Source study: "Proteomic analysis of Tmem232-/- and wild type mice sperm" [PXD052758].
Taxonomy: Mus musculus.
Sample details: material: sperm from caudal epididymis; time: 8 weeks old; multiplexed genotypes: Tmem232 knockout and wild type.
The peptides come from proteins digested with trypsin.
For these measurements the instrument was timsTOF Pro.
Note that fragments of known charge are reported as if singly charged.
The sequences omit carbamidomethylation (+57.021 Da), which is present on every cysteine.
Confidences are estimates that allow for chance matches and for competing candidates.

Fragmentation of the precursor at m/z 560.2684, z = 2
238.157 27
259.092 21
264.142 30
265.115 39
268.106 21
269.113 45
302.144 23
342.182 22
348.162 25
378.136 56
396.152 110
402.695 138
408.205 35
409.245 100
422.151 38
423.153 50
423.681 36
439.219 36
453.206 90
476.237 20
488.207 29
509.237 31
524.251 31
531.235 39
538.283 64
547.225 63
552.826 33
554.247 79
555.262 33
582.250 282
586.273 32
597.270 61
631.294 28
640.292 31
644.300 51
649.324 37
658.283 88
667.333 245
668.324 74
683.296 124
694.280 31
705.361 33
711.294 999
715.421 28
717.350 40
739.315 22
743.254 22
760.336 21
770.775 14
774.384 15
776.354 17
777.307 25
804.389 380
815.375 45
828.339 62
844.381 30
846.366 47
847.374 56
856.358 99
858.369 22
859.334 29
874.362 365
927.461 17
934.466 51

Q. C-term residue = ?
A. K = lysine.

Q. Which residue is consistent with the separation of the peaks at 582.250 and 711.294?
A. Gap: 129.044 | Match: glutamate (E) | Residue mass: 129.043

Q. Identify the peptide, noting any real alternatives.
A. DSLHEEYVK (prob. 0.99)

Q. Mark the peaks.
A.
ion	m/z
b6	711.294
y6	804.389
b7	874.362
b5	582.250
y5	667.333
y6^2	402.695
a6	683.296
internal HEE	396.152
y3	409.245
b7-H2O	856.358
b4	453.206
y4	538.283
a7	846.366
y5-H2O	649.324
internal LHEE	509.237
internal EE	259.092